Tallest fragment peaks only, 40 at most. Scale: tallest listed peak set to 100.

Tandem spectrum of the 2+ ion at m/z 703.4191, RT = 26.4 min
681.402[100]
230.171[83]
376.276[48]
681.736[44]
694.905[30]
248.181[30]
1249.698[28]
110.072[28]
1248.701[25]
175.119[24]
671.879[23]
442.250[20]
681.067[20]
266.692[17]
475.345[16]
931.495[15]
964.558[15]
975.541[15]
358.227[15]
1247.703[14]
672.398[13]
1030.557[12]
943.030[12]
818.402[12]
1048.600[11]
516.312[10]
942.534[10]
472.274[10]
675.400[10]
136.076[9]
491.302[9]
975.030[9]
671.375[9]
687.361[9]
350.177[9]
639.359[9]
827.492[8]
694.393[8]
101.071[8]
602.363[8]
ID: [TMT6plex]-QNSQMIVK[TMT6plex]
Match probability: 0.99
Lower-ranked matches: nothing close
Formula: C55[13C]8H110N14[15N]2O17S
Theoretical neutral mass: 1404.8165 Da
Precursor mass error: +5.1 ppm
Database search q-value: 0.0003
Taxon: Rattus norvegicus
Stretches of unproven order: S3-Q4
Peak assignments:
ion	m/z
y1	376.276
y2	475.345
y7	1048.600
b1	358.227
b2	472.274
b4	687.361
b5	818.402
b6	931.495
b7	1030.557
p-NH3++	694.905
imm. Q	101.071
cleaved tag	230.171

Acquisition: Material from Rattus norvegicus was analysed. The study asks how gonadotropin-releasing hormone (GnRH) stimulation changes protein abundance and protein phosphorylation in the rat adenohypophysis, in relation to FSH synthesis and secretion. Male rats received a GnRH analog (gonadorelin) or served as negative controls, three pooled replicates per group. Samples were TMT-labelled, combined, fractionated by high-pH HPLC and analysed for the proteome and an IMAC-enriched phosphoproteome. Conditions of this sample: material: adenohypophysis; multiplexed conditions: negative control and GnRH (gonadorelin) treated. Peptides were produced with trypsin as the protease. Mass spectrometer: Q Exactive HF. Fragmentation method: HCD.